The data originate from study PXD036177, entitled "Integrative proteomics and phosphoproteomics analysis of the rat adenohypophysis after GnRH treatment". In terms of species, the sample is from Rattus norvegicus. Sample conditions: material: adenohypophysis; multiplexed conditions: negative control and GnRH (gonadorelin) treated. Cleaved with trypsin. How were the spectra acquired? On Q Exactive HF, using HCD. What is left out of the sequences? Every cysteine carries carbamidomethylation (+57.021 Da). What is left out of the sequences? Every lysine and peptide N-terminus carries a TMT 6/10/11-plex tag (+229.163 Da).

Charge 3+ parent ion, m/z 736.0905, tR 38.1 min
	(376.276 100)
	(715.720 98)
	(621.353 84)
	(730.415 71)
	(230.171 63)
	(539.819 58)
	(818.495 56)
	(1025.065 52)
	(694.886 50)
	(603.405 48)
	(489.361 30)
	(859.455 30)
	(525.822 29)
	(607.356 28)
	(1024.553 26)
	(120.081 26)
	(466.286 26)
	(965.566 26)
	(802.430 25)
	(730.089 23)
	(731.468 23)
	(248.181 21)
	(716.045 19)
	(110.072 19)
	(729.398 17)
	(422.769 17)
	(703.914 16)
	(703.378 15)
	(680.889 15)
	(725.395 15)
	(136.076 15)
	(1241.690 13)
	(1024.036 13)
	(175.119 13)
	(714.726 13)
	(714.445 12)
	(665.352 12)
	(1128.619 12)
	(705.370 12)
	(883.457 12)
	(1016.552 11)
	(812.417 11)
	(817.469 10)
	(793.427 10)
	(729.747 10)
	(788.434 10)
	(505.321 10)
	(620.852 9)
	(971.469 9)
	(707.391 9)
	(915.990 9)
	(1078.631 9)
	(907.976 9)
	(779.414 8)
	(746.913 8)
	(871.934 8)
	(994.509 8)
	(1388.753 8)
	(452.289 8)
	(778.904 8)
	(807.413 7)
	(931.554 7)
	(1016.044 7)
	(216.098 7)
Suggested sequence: KQESFYFSQNIK
How sure: firm
Molecular formula: C94[13C]12H163N20[15N]3O27 | Monoisotopic mass: 2205.2402 Da | Error: +4.3 ppm | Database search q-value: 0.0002 | Protein: DCC-interacting protein 13-beta (Appl2, B4F779) | Protein positions: 407-418 | Protein's organism: Rattus norvegicus | Stretches of unproven order: K1-E3
Fragment assignments:
120.08,F immonium
136.08,Y immonium
216.10,int(SQ)
230.17,whole tag
376.28,y1
422.77,b3++
466.29,b4++
489.36,y2
539.82,b5++
603.41,y3
621.35,b6++
694.89,b7++
714.45,y4-NH3
729.40,b8-H2O++
730.09,precursor-H2O+++
730.42,precursor-NH3+++
731.47,y4
793.43,b9-H2O++
802.43,b9++
818.50,y5
859.46,b10++
915.99,b11++
931.55,b4
965.57,y6
1078.63,b5
1128.62,y7
1241.69,b6
1388.75,b7